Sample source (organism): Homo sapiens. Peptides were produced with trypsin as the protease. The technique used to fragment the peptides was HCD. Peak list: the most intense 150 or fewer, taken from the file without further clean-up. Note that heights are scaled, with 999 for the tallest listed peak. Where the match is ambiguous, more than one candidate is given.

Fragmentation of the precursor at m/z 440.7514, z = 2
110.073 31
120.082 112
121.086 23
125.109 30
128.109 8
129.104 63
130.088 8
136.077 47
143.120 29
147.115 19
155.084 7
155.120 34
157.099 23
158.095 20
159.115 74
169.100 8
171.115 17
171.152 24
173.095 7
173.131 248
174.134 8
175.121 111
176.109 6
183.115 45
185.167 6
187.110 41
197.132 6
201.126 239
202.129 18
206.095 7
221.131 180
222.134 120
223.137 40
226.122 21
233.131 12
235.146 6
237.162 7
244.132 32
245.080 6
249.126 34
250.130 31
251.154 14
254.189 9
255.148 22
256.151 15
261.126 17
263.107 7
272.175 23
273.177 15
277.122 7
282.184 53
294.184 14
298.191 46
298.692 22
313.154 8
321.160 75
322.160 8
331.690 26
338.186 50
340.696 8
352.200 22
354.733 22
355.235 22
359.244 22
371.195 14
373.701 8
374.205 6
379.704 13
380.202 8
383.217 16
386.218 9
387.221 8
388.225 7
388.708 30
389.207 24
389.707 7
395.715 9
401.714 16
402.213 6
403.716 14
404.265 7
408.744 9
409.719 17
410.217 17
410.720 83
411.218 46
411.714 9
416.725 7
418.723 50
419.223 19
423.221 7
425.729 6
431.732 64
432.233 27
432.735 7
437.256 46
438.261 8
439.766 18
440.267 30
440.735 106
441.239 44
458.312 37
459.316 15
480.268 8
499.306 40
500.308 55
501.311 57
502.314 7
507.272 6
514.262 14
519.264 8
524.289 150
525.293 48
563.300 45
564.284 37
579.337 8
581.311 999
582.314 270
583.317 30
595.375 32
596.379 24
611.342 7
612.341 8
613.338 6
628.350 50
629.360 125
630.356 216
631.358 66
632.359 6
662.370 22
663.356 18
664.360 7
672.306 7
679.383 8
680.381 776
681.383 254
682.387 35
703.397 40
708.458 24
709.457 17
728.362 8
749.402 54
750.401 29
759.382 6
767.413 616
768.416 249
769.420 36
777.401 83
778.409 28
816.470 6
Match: LSVGSVYR [99%]
Chemical formula: C39H65N11O12
Calculated mass: 879.4814 Da
Precursor error: +7.7 ppm
Backbone bonds with an ion: 7 of 7
Protein match: Lysyl oxidase homolog 1 (LOXL1, Q08397)
Location: 354-361
Species: Homo sapiens
Measured neutral mass: 879.488 Da
Residues the ladder does not order: none
Interpreted peaks: 175.12 is y1; 338.19 is y2; 437.26 is y3; 524.29 is y4; 581.31 is y5; 680.38 is y6; 340.70 is y6++; 767.41 is y7; 201.13 is b2; 158.10 is y1-NH3; 321.16 is y2-NH3; 563.30 is y5-H2O; 564.28 is y5-NH3; 662.37 is y6-H2O; 663.36 is y6-NH3; 331.69 is y6-H2O++; 749.40 is y7-H2O; 183.12 is b2-H2O; 282.18 is b3-H2O; 173.13 is a2; 129.10 is internal VG-CO; 157.10 is internal VG; 159.12 is internal SV-CO; 169.10 is internal SV-H2O; 187.11 is internal SV; 226.12 is internal SVG-H2O; 244.13 is internal SVG; 136.08 is imm Y; 174.13 is a2 isotope; 202.13 is b2 isotope; 322.16 is y2-NH3 isotope; 438.26 is y3 isotope; 525.29 is y4 isotope; 582.31 is y5 isotope; 583.32 is y5 2nd isotope; 664.36 is y6-NH3 isotope; 681.38 is y6 isotope; 682.39 is y6 2nd isotope; 750.40 is y7-H2O isotope; 768.42 is y7 isotope; 769.42 is y7 2nd isotope